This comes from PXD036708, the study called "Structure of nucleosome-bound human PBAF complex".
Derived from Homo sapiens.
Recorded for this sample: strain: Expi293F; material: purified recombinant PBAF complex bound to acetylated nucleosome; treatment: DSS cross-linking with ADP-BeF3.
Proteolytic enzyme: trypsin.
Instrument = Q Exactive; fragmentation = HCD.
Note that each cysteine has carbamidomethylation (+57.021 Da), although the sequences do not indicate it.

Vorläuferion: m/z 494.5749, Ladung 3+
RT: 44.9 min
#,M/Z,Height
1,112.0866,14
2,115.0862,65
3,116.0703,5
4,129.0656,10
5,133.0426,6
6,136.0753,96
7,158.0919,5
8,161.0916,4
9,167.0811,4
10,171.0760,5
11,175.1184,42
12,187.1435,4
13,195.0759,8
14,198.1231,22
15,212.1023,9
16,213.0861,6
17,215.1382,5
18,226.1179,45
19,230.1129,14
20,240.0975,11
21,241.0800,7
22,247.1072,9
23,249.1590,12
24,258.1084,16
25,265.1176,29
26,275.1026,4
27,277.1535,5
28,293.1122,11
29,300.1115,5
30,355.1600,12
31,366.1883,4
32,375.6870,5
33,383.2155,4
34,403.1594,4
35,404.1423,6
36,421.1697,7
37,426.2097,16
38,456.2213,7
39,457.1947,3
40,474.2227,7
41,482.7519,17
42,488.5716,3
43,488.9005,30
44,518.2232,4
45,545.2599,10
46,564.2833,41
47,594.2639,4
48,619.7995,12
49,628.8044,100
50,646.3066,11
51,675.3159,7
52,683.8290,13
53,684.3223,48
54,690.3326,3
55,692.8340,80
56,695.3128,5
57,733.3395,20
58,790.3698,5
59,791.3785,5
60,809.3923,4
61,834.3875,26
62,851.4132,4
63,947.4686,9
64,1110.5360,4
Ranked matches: {"PQEYLTSTACRR": "confident"}
Modifications: only the fixed ones | Formula: C61H100N20O21S | Calculated monoisotopic mass: 1480.7093 Da | Precursor mass error: -4.3 ppm | Matched intensity: 81% | Cleavages seen: 7 of 11 | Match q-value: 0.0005 | Precursor neutral mass: 1480.703 Da | Stretches of unproven order: S7-R11
Fragment ions:
175.1184	y1 +R
375.6870	y6++
851.4132	y7 +T
426.2097	y7++
482.7519	y8++ +L
564.2833	y9++ +Y
628.8044	y10++ +E
692.8340	y11++ +Q
226.1179	b2 +PQ
355.1600	b3 +E
518.2232	b4 +Y
158.0919	y1-NH3
474.2227	y3-NH3
545.2599	y4-NH3
646.3066	y5-NH3
733.3395	y6-NH3
834.3875	y7-NH3
947.4686	y8-NH3
1110.5360	y9-NH3
619.7995	y10-H2O++
683.8290	y11-H2O++
684.3223	y11-NH3++
198.1231	a2
488.5716	precursor-H2O+++
488.9005	precursor-NH3+++
187.1435	LT-CO internal
215.1382	LT internal
230.1129	QE-CO internal
240.0975	QE-H2O internal
249.1590	YL-CO internal
258.1084	QE internal
265.1176	EY-CO internal
275.1026	EY-H2O internal
277.1535	YL internal
293.1122	EY internal
403.1594	QEY-H2O internal
421.1697	QEY internal
112.0866	imm. R-NH3
133.0426	imm. C(cam)
136.0753	imm. Y